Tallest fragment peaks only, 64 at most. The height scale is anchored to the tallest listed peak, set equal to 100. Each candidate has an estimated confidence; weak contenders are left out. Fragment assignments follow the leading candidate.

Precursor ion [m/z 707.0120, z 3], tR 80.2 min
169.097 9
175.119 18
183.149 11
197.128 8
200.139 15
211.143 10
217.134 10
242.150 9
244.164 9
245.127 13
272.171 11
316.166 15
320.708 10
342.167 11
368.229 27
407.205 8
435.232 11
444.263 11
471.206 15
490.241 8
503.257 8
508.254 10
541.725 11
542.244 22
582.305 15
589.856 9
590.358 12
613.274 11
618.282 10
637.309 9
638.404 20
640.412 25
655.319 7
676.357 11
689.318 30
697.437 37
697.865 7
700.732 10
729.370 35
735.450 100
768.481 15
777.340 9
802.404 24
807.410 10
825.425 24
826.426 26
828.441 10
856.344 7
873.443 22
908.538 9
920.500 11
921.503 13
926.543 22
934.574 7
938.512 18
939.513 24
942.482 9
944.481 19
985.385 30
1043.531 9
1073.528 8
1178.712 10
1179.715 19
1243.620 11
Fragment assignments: y1 +R = 175.119; y2 +P = 272.171; y3 +Y = 435.232; y4 +F = 582.305; y5 +F = 729.370; y6 +V = 828.441; y7 +N = 942.482; y8 +T = 1043.531; y10 +AE = 1243.620; b2 +QL = 242.150; b7 = 777.340
First choice: QLVSSM(+15.99)DVAETNVFFYPR 90%
Modifications: oxidation on M6; Elemental formula: C95H143N23O30S; Calculated monoisotopic mass: 2118.0092 Da; Intensity explained: 15%; Bond coverage: 11 of 17; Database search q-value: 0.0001; Source protein: SEC24 homolog C, COPII coat complex component (Sec24c, G3X972); Protein positions: 935-952; Organism: Mus musculus; Residues whose order the peaks leave open: Q1-L2, V3-D7, A9-E10

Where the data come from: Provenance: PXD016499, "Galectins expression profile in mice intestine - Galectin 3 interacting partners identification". In terms of species, the sample is from Mus musculus. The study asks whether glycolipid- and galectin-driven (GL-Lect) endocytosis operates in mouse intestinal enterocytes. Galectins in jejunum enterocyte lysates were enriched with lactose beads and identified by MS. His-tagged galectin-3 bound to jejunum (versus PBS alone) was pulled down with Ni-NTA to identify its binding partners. Recorded for this sample: strain: C57BL/6; material: jejunum enterocytes. The peptides come from proteins digested with trypsin. Tandem mass spectra were obtained by HCD.